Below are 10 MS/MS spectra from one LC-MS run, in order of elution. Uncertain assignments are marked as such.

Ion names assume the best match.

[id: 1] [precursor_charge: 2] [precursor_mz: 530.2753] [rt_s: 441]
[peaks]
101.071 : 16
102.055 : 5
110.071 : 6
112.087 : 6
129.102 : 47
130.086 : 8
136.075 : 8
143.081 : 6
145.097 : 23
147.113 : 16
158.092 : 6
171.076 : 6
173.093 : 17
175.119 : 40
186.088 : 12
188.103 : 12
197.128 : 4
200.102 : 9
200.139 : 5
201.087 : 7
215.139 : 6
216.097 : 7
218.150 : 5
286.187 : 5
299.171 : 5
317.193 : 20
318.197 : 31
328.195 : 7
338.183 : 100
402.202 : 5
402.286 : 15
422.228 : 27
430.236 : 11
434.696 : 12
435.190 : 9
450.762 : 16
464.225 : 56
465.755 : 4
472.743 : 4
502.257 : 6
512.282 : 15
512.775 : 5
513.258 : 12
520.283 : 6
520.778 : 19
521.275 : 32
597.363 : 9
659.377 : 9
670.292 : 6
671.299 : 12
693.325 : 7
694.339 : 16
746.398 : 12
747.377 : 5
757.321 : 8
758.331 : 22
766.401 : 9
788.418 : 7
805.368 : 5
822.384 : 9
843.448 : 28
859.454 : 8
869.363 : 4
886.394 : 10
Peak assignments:
147.113  y1
659.377  y5
788.418  y6
859.454  y7
430.236  y7++
465.755  y8++
201.087  b2
757.321  b7
129.102  y1-H2O
130.086  y1-NH3
286.187  y2-NH3
102.055  a1
173.093  a2
521.275  precursor-H2O++
112.087  immonium R-NH3
Suggested sequence: EAAEEINRK (90%)

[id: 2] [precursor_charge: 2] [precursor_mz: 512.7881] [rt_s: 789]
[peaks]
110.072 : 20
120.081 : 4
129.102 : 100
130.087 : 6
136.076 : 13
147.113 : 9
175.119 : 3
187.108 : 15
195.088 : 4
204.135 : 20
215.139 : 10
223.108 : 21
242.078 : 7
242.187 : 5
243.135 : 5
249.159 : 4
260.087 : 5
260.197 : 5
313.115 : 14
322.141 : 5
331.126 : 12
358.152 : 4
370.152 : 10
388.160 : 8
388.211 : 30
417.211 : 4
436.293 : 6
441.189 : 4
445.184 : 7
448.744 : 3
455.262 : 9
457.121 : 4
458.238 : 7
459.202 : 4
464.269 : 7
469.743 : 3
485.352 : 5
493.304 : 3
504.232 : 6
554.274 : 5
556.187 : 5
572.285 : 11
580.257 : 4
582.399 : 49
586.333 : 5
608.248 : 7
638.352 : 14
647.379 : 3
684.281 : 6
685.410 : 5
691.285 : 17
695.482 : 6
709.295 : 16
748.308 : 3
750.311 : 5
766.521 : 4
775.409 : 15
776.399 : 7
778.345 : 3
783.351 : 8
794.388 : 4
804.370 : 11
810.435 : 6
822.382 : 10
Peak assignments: none made
Suggested sequence: unknown
Several fragments fit a peptide of similar m/z: DGSAIPPLKK (2+, m/z 513.30): y1 147.113, b3 260.087, b4 331.126, y5 582.399, y6 695.482, y7 766.521

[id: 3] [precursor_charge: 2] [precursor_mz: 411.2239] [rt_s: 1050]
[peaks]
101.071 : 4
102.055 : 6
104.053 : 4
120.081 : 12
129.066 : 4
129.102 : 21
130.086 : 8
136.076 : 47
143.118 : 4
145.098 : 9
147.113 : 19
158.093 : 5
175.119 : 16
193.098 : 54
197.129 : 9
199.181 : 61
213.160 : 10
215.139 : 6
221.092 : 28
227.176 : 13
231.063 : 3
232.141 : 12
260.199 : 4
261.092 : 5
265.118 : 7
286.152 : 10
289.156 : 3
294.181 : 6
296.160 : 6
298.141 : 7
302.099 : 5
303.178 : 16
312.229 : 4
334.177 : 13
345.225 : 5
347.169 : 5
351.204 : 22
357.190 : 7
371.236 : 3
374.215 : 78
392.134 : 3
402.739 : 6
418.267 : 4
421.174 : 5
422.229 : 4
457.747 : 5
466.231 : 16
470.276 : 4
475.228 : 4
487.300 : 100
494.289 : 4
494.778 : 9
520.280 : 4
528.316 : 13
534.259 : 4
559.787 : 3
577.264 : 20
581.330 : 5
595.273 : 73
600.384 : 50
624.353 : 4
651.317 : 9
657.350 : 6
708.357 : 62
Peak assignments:
147.113  y1
294.181  y2
351.204  y3
466.231  y4
595.273  y5
298.141  y5++
708.357  y6
227.176  b2
129.102  y1-H2O
130.086  y1-NH3
334.177  y3-NH3
577.264  y5-H2O
199.181  a2
302.099  internal-EDG
102.055  immonium E
120.081  immonium F
Suggested sequence: IIEDGFK (98%)
Likely co-fragmented peptide: GYIIAGAR (2+, m/z 410.74): y1 175.119, b2 221.092, y3 303.178, y4 374.215, y5 487.300, y6 600.384

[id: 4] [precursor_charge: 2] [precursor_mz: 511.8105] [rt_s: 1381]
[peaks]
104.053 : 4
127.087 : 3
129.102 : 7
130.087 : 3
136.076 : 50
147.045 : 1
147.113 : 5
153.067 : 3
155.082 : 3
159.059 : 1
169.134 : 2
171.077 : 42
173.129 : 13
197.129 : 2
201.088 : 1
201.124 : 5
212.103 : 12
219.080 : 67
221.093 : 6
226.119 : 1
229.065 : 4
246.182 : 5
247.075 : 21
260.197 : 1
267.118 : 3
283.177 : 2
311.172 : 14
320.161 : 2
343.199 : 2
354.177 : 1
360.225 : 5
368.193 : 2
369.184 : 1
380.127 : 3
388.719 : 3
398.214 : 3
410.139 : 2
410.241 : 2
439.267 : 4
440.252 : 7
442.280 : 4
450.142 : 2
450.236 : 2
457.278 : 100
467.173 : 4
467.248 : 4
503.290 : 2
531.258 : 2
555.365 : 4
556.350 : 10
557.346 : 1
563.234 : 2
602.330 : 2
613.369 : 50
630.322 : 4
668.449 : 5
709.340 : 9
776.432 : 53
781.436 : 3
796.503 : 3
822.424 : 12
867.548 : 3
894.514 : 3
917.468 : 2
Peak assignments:
147.113  y1
260.197  y2
781.436  y6
894.514  y7
129.102  y1-H2O
130.087  y1-NH3
503.290  precursor-NH3++
104.053  immonium M
136.076  immonium Y
Suggested sequence: KLMNLYLK (20%); alternatively KLMNIYLK (10%)
The sequence fits with Ile and with Leu.
Likely co-fragmented peptide: GPAQIIPAVR (2+, m/z 511.31): b2 155.082, b3 226.119, b4 354.177, y4 442.280, y5 555.365, y6 668.449, y7 796.503

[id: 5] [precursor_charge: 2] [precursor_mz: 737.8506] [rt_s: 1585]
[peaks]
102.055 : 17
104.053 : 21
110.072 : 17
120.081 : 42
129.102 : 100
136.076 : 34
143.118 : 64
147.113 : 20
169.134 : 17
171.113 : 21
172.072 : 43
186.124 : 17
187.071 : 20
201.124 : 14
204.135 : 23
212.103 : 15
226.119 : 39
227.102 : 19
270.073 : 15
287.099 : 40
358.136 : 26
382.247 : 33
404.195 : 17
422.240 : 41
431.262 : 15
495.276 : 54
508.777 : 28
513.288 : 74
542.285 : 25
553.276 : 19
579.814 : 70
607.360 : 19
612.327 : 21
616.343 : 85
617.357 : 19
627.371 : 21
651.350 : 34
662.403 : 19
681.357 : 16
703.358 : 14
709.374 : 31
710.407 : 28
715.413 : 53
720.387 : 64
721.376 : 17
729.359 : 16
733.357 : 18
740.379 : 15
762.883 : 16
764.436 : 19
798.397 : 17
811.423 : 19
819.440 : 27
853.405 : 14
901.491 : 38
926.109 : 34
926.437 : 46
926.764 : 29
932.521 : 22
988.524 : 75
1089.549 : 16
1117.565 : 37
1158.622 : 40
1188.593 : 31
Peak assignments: none made
Suggested sequence: no confident match

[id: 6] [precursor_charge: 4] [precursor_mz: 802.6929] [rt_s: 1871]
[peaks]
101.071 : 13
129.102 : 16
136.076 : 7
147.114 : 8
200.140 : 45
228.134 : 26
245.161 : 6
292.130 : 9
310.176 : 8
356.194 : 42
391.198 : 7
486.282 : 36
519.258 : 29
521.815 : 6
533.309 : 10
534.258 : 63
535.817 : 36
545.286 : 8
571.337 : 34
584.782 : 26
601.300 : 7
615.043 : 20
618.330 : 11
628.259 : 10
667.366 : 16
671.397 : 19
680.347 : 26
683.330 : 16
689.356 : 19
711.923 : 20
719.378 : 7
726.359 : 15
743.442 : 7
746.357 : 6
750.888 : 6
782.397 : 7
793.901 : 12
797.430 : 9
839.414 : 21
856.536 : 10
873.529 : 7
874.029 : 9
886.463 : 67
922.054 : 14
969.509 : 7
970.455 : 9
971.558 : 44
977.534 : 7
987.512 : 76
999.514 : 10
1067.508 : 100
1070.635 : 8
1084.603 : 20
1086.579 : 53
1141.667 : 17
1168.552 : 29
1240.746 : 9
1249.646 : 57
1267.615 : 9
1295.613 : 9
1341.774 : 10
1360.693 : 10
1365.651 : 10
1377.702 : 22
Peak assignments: none made
Suggested sequence: no peptide assigned

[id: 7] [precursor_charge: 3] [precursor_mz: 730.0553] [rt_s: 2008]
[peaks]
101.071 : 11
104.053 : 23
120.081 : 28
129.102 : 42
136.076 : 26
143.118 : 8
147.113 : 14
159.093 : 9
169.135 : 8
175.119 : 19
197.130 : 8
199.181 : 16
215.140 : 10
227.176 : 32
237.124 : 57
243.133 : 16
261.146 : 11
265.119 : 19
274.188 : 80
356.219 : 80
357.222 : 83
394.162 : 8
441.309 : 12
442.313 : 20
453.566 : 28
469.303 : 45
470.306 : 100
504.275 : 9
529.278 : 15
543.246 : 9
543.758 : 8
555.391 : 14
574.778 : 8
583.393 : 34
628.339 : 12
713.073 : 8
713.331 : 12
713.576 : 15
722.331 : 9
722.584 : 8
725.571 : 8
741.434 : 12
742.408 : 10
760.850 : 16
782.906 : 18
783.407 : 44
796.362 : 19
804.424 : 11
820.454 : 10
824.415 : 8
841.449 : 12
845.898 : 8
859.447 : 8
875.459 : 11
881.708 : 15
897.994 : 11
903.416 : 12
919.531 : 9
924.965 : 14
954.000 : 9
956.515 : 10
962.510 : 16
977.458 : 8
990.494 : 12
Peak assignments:
147.113  y1
820.454  y7
919.531  y8
841.449  y14++
897.994  y15++
962.510  y16++
265.119  b2
394.162  b3
129.102  y1-H2O
954.000  y16-NH3++
237.124  a2
120.081  immonium F
136.076  immonium Y
Suggested sequence: TYELYENDKLVANVEFIK (65%)

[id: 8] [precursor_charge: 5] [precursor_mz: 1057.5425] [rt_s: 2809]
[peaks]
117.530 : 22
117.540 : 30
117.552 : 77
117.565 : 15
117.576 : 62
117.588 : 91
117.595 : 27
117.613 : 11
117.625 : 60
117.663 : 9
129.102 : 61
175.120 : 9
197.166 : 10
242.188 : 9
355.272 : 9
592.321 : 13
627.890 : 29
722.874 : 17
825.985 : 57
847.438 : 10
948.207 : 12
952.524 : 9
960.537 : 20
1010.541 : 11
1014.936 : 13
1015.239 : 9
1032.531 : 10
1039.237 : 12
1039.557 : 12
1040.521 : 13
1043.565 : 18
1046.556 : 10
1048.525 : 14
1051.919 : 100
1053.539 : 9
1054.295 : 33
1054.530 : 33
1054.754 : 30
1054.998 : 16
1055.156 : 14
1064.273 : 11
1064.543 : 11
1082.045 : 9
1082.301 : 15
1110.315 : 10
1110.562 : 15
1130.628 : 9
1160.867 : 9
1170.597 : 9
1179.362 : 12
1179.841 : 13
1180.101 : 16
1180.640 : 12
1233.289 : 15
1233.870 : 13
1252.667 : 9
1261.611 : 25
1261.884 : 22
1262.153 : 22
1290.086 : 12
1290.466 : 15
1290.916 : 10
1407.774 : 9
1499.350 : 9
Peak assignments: none made
Suggested sequence: no confident match

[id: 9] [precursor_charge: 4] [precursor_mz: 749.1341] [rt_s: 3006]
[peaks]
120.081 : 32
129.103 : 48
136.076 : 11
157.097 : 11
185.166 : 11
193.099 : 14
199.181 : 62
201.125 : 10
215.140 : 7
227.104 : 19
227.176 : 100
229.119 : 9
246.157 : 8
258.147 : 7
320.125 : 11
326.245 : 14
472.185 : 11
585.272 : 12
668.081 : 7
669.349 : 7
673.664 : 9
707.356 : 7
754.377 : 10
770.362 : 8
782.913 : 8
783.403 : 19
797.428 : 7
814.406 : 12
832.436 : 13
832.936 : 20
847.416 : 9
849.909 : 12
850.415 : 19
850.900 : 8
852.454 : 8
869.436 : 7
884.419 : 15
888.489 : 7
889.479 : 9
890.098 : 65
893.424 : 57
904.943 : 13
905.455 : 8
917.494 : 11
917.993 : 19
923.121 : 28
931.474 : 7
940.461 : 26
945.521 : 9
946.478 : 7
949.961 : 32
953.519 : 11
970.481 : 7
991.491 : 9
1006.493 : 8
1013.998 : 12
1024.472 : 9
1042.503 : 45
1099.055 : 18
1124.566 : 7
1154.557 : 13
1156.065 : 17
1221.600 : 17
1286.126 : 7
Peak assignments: none made
Suggested sequence: unknown

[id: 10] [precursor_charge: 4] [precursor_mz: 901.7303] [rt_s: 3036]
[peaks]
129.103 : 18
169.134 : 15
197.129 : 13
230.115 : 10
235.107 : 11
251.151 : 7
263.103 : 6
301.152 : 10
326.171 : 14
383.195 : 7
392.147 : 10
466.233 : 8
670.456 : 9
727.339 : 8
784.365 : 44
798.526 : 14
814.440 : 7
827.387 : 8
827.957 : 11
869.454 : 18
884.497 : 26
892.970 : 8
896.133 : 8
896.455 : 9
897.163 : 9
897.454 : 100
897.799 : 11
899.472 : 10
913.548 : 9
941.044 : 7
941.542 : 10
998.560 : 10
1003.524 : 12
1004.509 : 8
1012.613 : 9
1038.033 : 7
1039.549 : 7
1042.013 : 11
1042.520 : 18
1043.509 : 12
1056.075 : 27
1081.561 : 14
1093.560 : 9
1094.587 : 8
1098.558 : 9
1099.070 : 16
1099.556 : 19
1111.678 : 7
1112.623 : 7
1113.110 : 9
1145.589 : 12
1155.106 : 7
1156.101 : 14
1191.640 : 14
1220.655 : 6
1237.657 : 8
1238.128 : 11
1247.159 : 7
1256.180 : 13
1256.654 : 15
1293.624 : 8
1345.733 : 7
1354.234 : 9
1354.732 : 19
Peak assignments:
670.456  y6
798.526  y8
913.548  y9
1012.613  y10
1111.678  y11
827.957  y16++
884.497  y17++
941.044  y18++
998.560  y19++
1056.075  y20++
1112.623  y21++
1191.640  y23++
1256.180  y24++
1354.234  y26++
251.151  b2
727.339  b6
784.365  b7
897.454  b8
1093.560  b10
129.103  y1-H2O
1247.159  y24-H2O++
1345.733  y26-NH3++
869.454  a8
169.134  internal-PV-CO
197.129  internal-PV
326.171  internal-PVE
383.195  internal-PVEG
941.542  y18++ isotope
1354.732  y26++ isotope
Suggested sequence: HLFEEAGIPVEGTLDDIIEDADIVVDGAPKKIGK (95%)

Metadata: The study covers Nitratidesulfovibrio vulgaris str. Hildenborough and Methanococcus maripaludis S2. The sample: treatment: monoculture; material: whole cells; medium: CCMA medium, anaerobic, 37 °C; time: stationary phase. The proteins underwent trypsin digestion. MS/MS on Orbitrap Exploris 480, fragmentation by HCD.